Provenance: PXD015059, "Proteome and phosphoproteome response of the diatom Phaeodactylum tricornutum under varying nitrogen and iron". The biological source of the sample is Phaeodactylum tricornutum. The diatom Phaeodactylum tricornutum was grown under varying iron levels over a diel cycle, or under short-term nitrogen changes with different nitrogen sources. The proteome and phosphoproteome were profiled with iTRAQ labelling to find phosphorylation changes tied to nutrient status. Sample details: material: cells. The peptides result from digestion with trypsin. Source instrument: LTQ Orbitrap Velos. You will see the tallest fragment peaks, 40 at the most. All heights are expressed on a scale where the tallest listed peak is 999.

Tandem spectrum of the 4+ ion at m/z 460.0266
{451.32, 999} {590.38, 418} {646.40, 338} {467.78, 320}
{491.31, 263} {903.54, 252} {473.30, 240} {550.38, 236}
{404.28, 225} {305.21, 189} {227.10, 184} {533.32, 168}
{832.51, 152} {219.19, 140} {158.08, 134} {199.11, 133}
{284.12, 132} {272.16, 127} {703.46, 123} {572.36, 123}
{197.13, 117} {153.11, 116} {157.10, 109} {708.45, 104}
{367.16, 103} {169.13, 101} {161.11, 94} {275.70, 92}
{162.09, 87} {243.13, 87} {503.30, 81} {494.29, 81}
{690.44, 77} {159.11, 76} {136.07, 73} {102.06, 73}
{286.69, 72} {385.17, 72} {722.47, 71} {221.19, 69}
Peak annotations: y1 +K[iTRAQ8plex] at 451.32 | y2 +V at 550.38 | y2++ at 275.70 | y4 +GT at 708.45 | y6++ +PE at 467.78 | y7++ +A at 503.30 | b1 +[iTRAQ8plex]-V at 404.28 | b2 +S at 491.31 | b3 +V at 590.38 | b4 +I at 703.46 | b5 +E at 832.51 | b6 +A at 903.54 | y4-H2O at 690.44 | y7-H2O++ at 494.29 | b2-H2O at 473.30 | b3-H2O at 572.36 | int PE-CO at 199.11 | int PE at 227.10 | int IE at 243.13 | int PEG at 284.12 | int PEGT at 385.17 | imm E at 102.06 | whole tag at 305.21
Putative IDs: {"[iTRAQ8plex]-VSVIEAPEGTVK[iTRAQ8plex]": 0.99}
Formula: C68[13C]14H141N19[15N]2O25
Mass error: -2.4 ppm
Bond coverage: 9 of 11
Protein match: Pyruvate kinase (PK3, Q2TSW8)
Organism: Phaeodactylum tricornutum
Measured neutral mass: 1836.077 Da
Order not fixed by the main ion series: P7-E8, G9-T10